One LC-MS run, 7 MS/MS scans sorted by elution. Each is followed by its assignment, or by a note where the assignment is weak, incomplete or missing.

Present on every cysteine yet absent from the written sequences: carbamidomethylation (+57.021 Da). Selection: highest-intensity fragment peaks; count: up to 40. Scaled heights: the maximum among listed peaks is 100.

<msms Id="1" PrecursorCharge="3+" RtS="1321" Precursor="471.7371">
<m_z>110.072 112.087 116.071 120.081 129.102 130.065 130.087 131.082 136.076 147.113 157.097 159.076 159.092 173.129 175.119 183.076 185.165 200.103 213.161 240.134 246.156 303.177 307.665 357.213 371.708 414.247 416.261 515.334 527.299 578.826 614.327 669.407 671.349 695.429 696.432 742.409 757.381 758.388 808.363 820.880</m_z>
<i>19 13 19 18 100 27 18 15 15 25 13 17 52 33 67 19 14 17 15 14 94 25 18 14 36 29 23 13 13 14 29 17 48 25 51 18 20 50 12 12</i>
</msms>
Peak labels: nothing assigned
Candidate: no confident match

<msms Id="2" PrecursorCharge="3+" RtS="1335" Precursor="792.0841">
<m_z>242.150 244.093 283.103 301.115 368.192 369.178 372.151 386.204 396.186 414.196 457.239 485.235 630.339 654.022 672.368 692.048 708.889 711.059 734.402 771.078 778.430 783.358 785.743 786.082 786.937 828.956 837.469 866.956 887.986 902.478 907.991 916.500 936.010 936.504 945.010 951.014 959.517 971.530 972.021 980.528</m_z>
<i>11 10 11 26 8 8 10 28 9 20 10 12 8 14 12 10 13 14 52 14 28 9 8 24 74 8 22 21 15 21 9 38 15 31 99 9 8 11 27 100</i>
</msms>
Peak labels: nothing assigned
Candidate: none found

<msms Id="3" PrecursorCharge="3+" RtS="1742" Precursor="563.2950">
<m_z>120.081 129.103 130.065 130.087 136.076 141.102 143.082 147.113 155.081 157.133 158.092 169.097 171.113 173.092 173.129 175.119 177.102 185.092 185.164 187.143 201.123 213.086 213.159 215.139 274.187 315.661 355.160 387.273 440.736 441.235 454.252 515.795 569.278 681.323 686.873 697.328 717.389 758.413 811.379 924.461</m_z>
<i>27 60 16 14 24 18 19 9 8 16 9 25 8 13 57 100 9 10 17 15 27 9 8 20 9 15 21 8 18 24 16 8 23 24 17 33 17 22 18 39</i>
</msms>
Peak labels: [(175.119, "y1"), (697.328, "y6"), (120.081, "immonium F"), (569.278, "y5"), (454.252, "y4"), (158.092, "y1-NH3")]
Candidate: KTLVFTDSVQDAAHR (favoured, 75%)

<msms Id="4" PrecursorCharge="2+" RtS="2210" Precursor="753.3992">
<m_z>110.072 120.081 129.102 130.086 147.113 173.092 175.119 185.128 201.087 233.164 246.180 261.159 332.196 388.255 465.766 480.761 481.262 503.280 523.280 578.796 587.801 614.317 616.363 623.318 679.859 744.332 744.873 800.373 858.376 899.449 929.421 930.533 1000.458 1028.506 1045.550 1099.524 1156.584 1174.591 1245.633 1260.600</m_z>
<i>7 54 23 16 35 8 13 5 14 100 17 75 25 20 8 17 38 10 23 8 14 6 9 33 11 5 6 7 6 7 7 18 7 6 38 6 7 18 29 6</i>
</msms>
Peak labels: [(233.164, "a2"), (261.159, "b2"), (120.081, "immonium F"), (147.113, "y1"), (332.196, "b3"), (129.102, "y1-H2O"), (388.255, "y4"), (930.533, "y9"), (246.180, "y2"), (130.086, "y1-NH3"), (201.087, "int AE"), (503.280, "y5"), (616.363, "y6"), (173.092, "int AE-CO"), (578.796, "y11-NH3++"), (465.766, "y9++"), (1156.584, "y11-NH3"), (614.317, "y12-NH3++"), (185.128, "int LA")]
Candidate: FLAENGEKIDAAVK selected as M+1 (probable, 90%)

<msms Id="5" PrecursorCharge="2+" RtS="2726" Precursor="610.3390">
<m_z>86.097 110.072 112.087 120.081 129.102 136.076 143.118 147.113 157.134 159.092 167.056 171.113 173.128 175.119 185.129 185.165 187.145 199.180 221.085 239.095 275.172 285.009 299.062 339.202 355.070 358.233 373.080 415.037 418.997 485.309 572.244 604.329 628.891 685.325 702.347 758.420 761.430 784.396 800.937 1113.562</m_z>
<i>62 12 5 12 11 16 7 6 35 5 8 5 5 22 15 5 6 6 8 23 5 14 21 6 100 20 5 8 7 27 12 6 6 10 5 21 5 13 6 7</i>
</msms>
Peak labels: nothing assigned
Candidate: not identified

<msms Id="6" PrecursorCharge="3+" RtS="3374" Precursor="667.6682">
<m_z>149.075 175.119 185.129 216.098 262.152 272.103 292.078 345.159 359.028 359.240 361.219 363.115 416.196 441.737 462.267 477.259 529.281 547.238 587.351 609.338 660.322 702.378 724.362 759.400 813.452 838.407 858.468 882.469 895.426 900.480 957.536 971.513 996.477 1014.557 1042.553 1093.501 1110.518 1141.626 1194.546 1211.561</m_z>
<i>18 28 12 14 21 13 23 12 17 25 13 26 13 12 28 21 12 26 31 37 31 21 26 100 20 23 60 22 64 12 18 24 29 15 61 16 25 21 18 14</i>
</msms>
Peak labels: nothing assigned
Candidate: no peptide assigned
Several fragments fit a peptide of similar m/z: RLLDSLDSAAVVGDLDALR (3+), giving y1 175.119, y3 359.240, y5 587.351, y6 702.378, y7 759.400, b7 813.452, y8 858.468, b8 900.480, y9 957.536, b9 971.513, b10 1042.553, b11 1141.626

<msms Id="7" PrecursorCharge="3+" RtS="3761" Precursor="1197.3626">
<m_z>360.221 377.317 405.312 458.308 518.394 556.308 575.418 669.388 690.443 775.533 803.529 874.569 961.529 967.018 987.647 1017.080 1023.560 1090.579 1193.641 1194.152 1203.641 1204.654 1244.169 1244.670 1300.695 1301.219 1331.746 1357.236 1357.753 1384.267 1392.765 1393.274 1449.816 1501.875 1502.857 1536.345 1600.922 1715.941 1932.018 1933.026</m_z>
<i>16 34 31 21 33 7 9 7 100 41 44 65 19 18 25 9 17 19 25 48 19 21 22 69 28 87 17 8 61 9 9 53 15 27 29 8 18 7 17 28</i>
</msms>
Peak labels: nothing assigned
Candidate: unknown

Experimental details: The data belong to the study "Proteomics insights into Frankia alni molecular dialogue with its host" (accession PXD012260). The sample was sourced from Frankia alni ACN14a. Recorded for this sample: strain: ACN14a. For digestion, trypsin was used. Spectrometer: Q Exactive.